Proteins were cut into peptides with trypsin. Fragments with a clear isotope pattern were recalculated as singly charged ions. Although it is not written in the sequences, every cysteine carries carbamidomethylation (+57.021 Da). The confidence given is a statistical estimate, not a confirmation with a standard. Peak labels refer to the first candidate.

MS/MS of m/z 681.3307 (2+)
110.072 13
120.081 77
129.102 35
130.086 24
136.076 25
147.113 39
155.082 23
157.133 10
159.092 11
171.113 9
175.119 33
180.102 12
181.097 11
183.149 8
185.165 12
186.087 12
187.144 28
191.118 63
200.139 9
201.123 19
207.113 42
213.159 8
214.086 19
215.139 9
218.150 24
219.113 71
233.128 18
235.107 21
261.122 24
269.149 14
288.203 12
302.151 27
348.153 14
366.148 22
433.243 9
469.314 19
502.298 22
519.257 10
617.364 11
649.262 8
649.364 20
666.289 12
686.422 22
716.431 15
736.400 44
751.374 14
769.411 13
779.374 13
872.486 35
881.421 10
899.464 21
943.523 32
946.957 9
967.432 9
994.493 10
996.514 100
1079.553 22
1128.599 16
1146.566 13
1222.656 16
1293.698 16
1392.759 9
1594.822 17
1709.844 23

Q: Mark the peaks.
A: immonium F at 120.081, y1-H2O at 129.102, y1-NH3 at 130.086, immonium Y at 136.076, y1 at 147.113, a2 at 191.118, y2-H2O at 200.139, y2-NH3 at 201.123, internal SF-CO at 207.113, y2 at 218.150, b2 at 219.113, internal PY-CO at 233.128, internal SF at 235.107, internal PY at 261.122, b3-CH4SO at 302.151, internal PYS at 348.153, b3 at 366.148, y5 at 502.298, y6 at 649.364, internal PYSFGN at 666.289, y7 at 736.400, y8 at 899.464, b9-CH4SO at 967.432, y9 at 996.514, y10-CH4SO at 1079.553

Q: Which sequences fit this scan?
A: AFM[Oxidation]PYSFGNLAK
Assignment confidence: 99%

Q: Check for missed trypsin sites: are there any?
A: No missed sites.

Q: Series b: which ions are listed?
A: b2 and b3.

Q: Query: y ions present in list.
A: y1, y2, y5, y6, y7, y8 and y9.

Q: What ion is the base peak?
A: For m/z 996.514, the assignment is y9: the last 9 residues (PYSFGNLAK), charge 1+.